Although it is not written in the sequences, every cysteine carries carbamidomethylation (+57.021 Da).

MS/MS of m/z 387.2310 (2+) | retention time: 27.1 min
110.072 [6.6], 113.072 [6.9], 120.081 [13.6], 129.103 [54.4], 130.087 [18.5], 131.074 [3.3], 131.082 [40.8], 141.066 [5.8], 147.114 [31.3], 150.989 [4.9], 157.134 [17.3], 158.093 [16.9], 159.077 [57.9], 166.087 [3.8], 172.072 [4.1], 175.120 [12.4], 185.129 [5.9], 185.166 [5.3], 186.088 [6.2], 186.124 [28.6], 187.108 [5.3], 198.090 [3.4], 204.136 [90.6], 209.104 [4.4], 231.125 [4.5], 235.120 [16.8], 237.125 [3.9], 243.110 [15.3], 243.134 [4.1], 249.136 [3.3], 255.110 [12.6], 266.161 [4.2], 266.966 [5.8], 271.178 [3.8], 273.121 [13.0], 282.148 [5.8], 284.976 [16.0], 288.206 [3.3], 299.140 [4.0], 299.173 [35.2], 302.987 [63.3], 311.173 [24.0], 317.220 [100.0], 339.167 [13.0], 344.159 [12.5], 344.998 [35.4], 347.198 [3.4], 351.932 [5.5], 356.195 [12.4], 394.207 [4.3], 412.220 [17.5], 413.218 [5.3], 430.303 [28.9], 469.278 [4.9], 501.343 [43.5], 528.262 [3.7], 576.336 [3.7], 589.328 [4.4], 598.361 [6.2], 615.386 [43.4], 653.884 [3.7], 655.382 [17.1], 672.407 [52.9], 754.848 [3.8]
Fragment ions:
147.114	y1
204.136	y2
317.220	y3
430.303	y4
501.343	y5
615.386	y6
672.407	y7
159.077	b2
273.121	b3
344.159	b4
129.103	y1-H2O
130.087	y1-NH3
186.124	y2-H2O
187.108	y2-NH3
598.361	y6-NH3
655.382	y7-NH3
141.066	b2-H2O
255.110	b3-H2O
131.082	a2
157.134	int(AI-CO)
158.093	int(NA-CO)
172.072	int(GN)
185.129	int(AI)
186.088	int(NA)
243.110	int(GNA)
299.173	int(NAI)
356.195	int(GNAI)
Matches:
* TGNAILGK (confidence 99%)
PTMs: none; Chemical formula: C33H60N10O11; Intensity explained: 70%; Cleavages seen: 7 of 7; Source protein: GTPase IMAP family member 8 (GIMAP8, Q8ND71); Location: 26-33; Observed mass: 772.447 Da; Stretches of unproven order: none

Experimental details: The sample was taken from Homo sapiens. Fragmentation was carried out by HCD.